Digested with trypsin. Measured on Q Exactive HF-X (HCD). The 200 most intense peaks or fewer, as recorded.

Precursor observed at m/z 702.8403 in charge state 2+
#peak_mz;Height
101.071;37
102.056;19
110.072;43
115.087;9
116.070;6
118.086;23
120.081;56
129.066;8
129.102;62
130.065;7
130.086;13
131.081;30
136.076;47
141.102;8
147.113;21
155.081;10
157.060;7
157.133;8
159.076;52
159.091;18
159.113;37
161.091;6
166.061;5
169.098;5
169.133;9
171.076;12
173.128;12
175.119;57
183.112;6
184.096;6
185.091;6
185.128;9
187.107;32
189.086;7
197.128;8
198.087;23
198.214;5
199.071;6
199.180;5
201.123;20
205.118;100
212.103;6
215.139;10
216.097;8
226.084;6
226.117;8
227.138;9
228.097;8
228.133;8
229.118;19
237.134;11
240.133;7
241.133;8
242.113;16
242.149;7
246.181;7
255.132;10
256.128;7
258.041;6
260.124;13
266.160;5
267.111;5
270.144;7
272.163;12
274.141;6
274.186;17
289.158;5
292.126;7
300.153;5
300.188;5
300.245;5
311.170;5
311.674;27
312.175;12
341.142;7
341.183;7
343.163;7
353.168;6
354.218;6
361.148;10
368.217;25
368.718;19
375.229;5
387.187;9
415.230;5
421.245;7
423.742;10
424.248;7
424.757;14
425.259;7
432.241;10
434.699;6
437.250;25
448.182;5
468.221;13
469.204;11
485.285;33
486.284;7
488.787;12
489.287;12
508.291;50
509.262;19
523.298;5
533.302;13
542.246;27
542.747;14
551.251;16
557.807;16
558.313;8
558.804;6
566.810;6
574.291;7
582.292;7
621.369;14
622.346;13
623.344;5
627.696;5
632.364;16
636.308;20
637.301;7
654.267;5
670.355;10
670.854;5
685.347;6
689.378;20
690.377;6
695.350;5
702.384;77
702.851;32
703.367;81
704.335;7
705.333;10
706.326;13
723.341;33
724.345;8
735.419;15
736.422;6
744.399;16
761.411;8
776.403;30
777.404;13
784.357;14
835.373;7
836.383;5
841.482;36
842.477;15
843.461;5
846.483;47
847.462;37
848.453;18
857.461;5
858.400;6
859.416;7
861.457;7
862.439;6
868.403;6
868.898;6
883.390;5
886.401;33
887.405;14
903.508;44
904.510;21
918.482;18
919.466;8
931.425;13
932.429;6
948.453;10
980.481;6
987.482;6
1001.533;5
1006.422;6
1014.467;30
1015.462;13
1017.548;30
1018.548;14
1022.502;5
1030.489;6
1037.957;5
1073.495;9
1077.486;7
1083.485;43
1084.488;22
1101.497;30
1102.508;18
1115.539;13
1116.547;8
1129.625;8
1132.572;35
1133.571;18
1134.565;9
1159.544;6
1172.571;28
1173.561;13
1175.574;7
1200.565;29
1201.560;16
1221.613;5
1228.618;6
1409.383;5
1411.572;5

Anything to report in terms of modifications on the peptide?
Yes, modified as follows: cyclisation to pyroglutamate on the N-terminus.

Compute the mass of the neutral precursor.
From (m/z − 1.00728) × 2 we get 1403.666 Da.

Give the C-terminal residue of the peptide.
That is valine (V).

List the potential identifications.
[Gln->pyro-Glu]-QAERPASYQSVSV
Chance of being right: 99%

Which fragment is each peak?
205.118 [y2], 136.076 [imm(Y)], 1083.485 [b10-H2O], 101.071 [imm(Q)], 886.401 [b8], 723.341 [b7], 187.107 [y2-H2O], 1101.497 [b10], 1014.467 [b9], 1200.565 [b11], 1172.571 [a11], 542.246 [b10-H2O++], 118.086 [y1], 1084.488 [b10-H2O M+1], 636.308 [b6], 102.056 [imm(E)], 1102.508 [b10 M+1], 551.251 [b10++], 1201.560 [b11 M+1], 542.747 [b10-H2O++ M+1], 887.405 [b8 M+1], 468.221 [b4], 1015.462 [b9 M+1], 155.081 [a2], 705.333 [b7-H2O], 1073.495 [a10], 724.345 [b7 M+1], 256.128 [internal-PAS], 434.699 [b8-H2O++], 868.403 [b8-H2O], 274.141 [internal-SVS], 353.168 [b7-H2O++], 695.350 [a7]

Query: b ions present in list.
b4, b6, b7, b8, b9, b10 and b11.

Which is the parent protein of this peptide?
Serine racemase (SRR, Q9GZT4), residues 328 to 340.

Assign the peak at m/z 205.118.
At m/z 205.118 the ion is y2, which denotes the last 2 residues (SV), charge 1+.